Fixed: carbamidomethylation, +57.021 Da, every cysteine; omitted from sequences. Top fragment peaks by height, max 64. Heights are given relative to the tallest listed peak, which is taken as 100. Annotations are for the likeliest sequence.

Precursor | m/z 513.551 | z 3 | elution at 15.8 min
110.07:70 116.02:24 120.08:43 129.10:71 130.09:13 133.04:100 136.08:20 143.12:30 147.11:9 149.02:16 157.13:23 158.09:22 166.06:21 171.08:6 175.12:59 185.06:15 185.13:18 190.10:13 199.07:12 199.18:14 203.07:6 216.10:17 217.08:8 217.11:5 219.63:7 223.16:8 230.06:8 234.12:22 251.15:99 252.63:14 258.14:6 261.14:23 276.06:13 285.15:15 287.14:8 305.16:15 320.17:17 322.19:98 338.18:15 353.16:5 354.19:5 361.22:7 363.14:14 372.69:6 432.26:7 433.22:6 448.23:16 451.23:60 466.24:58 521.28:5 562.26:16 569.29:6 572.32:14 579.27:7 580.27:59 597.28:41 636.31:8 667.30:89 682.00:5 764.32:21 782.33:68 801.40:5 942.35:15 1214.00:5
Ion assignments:
* 175.12 = y1
* 322.19 = y2
* 451.23 = y3
* 580.27 = y4
* 667.30 = y5
* 782.33 = y6
* 942.35 = y7
* 251.15 = b2
* 338.18 = b3
* 466.24 = b4
* 597.28 = b5
* 158.09 = y1-NH3
* 305.16 = y2-NH3
* 433.22 = y3-H2O
* 562.26 = y4-H2O
* 764.32 = y6-H2O
* 320.17 = b3-H2O
* 448.23 = b4-H2O
* 579.27 = b5-H2O
* 223.16 = a2
* 569.29 = a5
* 185.06 = internal DS-H2O
* 199.07 = internal SE-H2O
* 203.07 = internal DS
* 216.10 = internal SQ
* 217.08 = internal SE
* 276.06 = internal CD
* 353.16 = internal HSQ
* 110.07 = H immonium
* 120.08 = F immonium
* 133.04 = C(cam) immonium
Putative peptide: LHSQMCDSEEFR
Confidence in the match: 99%
Also possible: none in contention
Modified residues: only the fixed ones | Theoretical neutral mass: 1537.6290 Da | Explained intensity: 70% | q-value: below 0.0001 | Protein: Trimethylamine-N-oxide reductase (torA, B6ES41) | Residues: 687-698

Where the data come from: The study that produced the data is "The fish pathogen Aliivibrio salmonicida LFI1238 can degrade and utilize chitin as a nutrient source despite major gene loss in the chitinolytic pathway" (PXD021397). In terms of species, the sample is from Aliivibrio salmonicida LFI1238. The sample: strain: LFI1238; medium: minimal medium with 1% beta-chitin as sole carbon source; time: mid-exponential phase. Protein digestion was performed with trypsin. The instrument was Q Exactive, and the fragmentation method was HCD.